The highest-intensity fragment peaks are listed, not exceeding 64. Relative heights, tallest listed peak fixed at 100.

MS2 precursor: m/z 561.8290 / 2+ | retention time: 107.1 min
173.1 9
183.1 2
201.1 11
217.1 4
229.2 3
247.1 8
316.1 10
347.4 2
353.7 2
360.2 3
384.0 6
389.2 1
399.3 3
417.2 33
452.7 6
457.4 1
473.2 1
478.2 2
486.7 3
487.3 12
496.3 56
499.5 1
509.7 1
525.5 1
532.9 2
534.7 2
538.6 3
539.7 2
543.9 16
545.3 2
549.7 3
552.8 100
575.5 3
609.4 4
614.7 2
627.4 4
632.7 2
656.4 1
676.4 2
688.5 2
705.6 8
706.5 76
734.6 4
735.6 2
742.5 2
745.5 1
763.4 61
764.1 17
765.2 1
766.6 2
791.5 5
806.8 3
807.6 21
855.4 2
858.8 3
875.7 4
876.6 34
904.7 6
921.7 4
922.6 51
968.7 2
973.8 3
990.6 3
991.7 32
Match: SLDTPIK(+8.01)IDL
Est. probability: 99%
Modified residues: a heavy SILAC label on K7
Elemental formula: C44[13C]6H87N9[15N]2O17
Calculated mass: 1121.6423 Da
Error: +1.0 ppm
Explained intensity: 79%
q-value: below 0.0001
Protein match: Pyridoxamine 5'-phosphate oxidase N-terminal domain-containing protein (NWMN_2282, A0A0H3KET0)
Location: 131-140
Species: Staphylococcus aureus
Measured neutral mass: 1121.643 Da
Residues the ladder does not order: S1-L2, P5-I6
Interpreted peaks:
173.1 9 a2
183.1 2 ?
201.1 11 b2
217.1 4 ?
229.2 3 y2-H2O
247.1 8 y2
316.1 10 b3
347.4 2 ?
353.7 2 y6++
360.2 3 y3
384.0 6 ?
389.2 1 ?
399.3 3 b4-H2O
417.2 33 b4
452.7 6 ?
457.4 1 ?
473.2 1 ?
478.2 2 ?
486.7 3 ?
487.3 12 b9-H2O++
496.3 56 y4
499.5 1 ?
509.7 1 ?
525.5 1 ?
532.9 2 ?
534.7 2 ?
538.6 3 ?
539.7 2 ?
543.9 16 ?
545.3 2 ?
549.7 3 ?
552.8 100 precursor-H2O++
575.5 3 ?
609.4 4 ?
614.7 2 ?
627.4 4 b6
632.7 2 ?
656.4 1 ?
676.4 2 ?
688.5 2 ?
705.6 8 ?
706.5 76 y6
734.6 4 ?
735.6 2 ?
742.5 2 ?
745.5 1 ?
763.4 61 b7
764.1 17 ?
765.2 1 ?
766.6 2 ?
791.5 5 ?
806.8 3 ?
807.6 21 y7
855.4 2 ?
858.8 3 ?
875.7 4 ?
876.6 34 b8
904.7 6 y8-H2O
921.7 4 ?
922.6 51 y8
968.7 2 ?
973.8 3 ?
990.6 3 ?
991.7 32 b9

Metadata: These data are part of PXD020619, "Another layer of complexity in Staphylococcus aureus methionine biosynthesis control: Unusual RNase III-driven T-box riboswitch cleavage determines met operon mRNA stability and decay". Sample from Staphylococcus aureus subsp. aureus str. Newman. The proteins were cleaved with trypsin. Which fragmentation method? CID. Low-resolution MS/MS; allow 0.5 m/z on fragment masses.